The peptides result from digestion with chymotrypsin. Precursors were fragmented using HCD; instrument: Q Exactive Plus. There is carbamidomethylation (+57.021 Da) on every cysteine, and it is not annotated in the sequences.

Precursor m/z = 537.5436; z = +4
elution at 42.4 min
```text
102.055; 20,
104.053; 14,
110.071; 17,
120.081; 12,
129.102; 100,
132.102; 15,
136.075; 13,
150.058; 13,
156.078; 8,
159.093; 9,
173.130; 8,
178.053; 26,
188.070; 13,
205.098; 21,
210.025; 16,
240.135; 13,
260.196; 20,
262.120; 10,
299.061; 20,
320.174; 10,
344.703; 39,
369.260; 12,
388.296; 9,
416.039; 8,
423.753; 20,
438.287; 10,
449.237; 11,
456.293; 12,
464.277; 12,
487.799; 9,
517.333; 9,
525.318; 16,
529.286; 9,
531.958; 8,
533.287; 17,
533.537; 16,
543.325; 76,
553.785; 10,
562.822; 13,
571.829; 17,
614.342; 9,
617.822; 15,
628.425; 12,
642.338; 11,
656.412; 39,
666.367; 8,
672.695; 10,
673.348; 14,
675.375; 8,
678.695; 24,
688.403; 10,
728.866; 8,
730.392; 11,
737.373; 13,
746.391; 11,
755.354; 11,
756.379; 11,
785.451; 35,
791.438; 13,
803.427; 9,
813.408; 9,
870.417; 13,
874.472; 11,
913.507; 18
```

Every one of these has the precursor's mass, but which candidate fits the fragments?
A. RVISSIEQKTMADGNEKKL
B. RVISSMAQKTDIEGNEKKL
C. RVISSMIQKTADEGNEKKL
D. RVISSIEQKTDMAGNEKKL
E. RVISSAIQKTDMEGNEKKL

It's A: RVISSIEQKTMADGNEKKL.

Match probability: 99%
Fragment annotation:
- 102.06: imm. E
- 104.05: imm. M
- 120.08: b2-NH3²⁺
- 132.10: y1
- 260.20: y2
- 344.70: y6²⁺
- 369.26: b3
- 388.30: y3
- 438.29: b4-H2O
- 456.29: b4
- 517.33: y4
- 525.32: b5-H2O
- 533.29: p-NH3⁴⁺
- 533.54: p-NH3⁴⁺ 13C
- 543.33: b5
- 553.79: y10²⁺
- 562.82: b10-H2O²⁺
- 571.83: b10²⁺
- 614.34: y5-NH3
- 617.82: y11²⁺
- 656.41: b6
- 672.70: b18³⁺
- 673.35: y12-NH3²⁺
- 688.40: y6
- 730.39: b13²⁺
- 737.37: y13-H2O²⁺
- 746.39: y13²⁺
- 785.45: b7
- 803.43: y7
- 874.47: y8
- 913.51: b8